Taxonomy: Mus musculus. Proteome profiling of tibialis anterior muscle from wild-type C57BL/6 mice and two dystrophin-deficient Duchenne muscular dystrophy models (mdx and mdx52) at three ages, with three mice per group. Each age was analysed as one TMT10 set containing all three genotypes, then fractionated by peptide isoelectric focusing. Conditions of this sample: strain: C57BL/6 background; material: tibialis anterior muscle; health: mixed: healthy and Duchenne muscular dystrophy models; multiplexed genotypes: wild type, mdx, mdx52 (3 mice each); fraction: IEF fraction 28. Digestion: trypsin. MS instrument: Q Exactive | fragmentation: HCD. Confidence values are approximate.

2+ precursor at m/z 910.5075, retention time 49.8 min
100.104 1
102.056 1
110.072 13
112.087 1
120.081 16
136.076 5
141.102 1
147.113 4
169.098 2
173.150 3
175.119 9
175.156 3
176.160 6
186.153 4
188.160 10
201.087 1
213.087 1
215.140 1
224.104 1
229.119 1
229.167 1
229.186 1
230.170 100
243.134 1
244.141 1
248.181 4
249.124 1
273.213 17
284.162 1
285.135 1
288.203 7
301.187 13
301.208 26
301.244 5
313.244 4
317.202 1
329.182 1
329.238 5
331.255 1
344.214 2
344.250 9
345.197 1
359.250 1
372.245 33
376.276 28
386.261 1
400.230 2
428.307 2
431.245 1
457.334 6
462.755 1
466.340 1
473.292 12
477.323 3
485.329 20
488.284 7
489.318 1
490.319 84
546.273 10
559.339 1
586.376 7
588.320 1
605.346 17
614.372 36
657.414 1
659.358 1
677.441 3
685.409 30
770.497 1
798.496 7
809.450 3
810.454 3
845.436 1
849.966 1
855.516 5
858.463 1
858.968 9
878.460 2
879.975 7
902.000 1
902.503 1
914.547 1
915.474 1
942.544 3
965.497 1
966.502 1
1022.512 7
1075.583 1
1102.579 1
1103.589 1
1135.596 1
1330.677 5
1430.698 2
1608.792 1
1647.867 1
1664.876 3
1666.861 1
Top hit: (tmt)-AALEALGSC(cam)LN(deam)NK(tmt)
Confidence: high
Modified residues: a TMT 6/10/11-plex tag on the N-terminus, carbamidomethylation on C9, deamidation on N11 and a TMT 6/10/11-plex tag on K13; Calculated mass: 1818.9915 Da; Precursor mass error: +4.9 ppm; Intensity explained: 70%; Cleavages seen: 12 of 12; Protein's organism: Mus musculus; Observed mass: 1819.000 Da; Residues whose order the peaks leave open: none
Ions assigned: y1 = 376.276, y2 = 490.319, y3 = 605.346, y5 = 878.460, y6 = 965.497, y7 = 1022.512, y8 = 1135.596, b1 = 301.208, b2 = 372.245, b3 = 485.329, b4 = 614.372, b5 = 685.409, b6 = 798.496, b7 = 855.516, b8 = 942.544, b9 = 1102.579, b11 = 1330.677, y1-NH3 = 359.250, y2-NH3 = 473.292, y3-NH3 = 588.320, a1 = 273.213, a2 = 344.250, a3 = 457.334, a4 = 586.376, a5 = 657.414, a6 = 770.497, a8 = 914.547, internal EA = 201.087, internal LE-CO = 215.140, internal LN(deam) = 229.119, internal LE = 243.134, internal ALGS = 329.182, E immonium = 102.056, whole tag = 230.170, y6 13C = 966.502, b9 13C = 1103.589